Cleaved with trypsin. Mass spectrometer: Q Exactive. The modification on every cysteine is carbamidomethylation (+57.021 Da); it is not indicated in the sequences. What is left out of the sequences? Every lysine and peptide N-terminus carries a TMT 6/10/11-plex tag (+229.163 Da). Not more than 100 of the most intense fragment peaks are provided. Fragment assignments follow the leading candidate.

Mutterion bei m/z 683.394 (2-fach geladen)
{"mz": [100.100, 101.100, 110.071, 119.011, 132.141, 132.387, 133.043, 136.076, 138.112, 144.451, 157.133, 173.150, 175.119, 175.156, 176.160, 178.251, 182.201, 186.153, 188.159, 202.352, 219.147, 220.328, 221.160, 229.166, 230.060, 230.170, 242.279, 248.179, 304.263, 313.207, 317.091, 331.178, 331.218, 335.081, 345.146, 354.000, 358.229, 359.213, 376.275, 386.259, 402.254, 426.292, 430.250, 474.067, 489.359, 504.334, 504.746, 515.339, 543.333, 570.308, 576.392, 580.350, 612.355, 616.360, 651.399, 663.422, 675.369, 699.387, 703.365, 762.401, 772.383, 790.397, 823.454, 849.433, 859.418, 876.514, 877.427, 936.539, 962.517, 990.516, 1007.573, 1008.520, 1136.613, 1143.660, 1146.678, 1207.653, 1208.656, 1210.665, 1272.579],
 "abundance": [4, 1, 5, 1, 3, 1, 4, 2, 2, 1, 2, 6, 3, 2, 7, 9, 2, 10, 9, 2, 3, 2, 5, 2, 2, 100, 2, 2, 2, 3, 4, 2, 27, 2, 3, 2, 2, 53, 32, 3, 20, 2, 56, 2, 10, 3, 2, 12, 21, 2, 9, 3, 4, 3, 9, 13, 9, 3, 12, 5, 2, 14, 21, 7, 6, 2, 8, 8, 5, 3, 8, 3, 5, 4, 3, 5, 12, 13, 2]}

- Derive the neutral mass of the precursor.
  1364.773 Da = 2 × (m/z − 1.00728).

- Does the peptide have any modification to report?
  No, none.

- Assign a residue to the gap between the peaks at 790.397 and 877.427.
  The residue mass of serine (S) is 87.032, which matches the gap of 87.030.

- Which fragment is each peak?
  {"376.275": "y1", "489.359": "y2", "576.392": "y3", "663.422": "y4", "823.454": "y5", "936.539": "y6", "1007.573": "y7", "359.213": "b1", "430.250": "b2", "543.333": "b3", "703.365": "b4", "790.397": "b5", "877.427": "b6", "990.516": "b7", "772.383": "b5-H2O", "859.418": "b6-H2O", "331.218": "a1", "402.254": "a2", "515.339": "a3", "675.369": "a4", "762.401": "a5", "849.433": "a6", "962.517": "a7", "133.043": "Imm-C(cam)", "230.170": "cleaved tag"}

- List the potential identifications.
  EAICSSLK - 99%

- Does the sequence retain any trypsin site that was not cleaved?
  The peptide contains none.

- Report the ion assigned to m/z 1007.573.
  At m/z 1007.573: y7, corresponding to the last 7 residues (AICSSLK), charge 1+.

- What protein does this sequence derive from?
  Vacuolar protein sorting-associated protein 18 homolog (VPS18, Q9P253), residues 803 to 810.